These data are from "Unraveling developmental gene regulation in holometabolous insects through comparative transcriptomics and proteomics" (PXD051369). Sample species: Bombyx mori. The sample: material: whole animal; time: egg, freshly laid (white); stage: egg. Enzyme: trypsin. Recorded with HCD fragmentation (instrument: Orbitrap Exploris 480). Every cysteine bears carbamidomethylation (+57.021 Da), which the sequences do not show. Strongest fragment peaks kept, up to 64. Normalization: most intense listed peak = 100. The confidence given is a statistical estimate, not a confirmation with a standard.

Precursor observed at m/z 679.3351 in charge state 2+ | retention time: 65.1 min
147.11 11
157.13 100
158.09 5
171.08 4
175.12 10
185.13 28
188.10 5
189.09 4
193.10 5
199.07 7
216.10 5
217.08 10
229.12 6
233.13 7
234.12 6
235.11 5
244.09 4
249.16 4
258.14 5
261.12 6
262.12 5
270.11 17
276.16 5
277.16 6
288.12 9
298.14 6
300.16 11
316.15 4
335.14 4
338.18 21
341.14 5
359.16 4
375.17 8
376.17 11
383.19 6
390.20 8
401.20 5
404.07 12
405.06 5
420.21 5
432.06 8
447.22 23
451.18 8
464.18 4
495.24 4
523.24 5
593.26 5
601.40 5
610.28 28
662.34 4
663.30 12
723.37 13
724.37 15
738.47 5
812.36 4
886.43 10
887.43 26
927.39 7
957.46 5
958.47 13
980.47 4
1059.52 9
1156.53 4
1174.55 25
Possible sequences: {"AIDTAYIYGNEK": "99%"}
Theoretical neutral mass: 1356.6561 Da; Precursor mass error: -0.4 ppm; Explained intensity: 55%; Observed mass: 1356.656 Da; Order not shown by the fragments: A1-I2
Peak identities: 147.11: y1, 157.13: a2, 185.13: b2, 189.09: int DT-CO, 199.07: int DT-H2O, 216.10: int NE-CO, 217.08: int DT, 229.12: int ID, 244.09: int NE, 249.16: int YI-CO, 258.14: y2-H2O, 270.11: int DTA-H2O, 276.16: y2, 277.16: int YI, 288.12: int DTA, 300.16: b3, 335.14: int YGN, 383.19: b4-H2O, 390.20: y3, 401.20: b4, 447.22: y4, 451.18: int DTAY, 464.18: int YGNE, 593.26: y5-NH3, 610.28: y5, 723.37: y6, 886.43: y7, 957.46: y8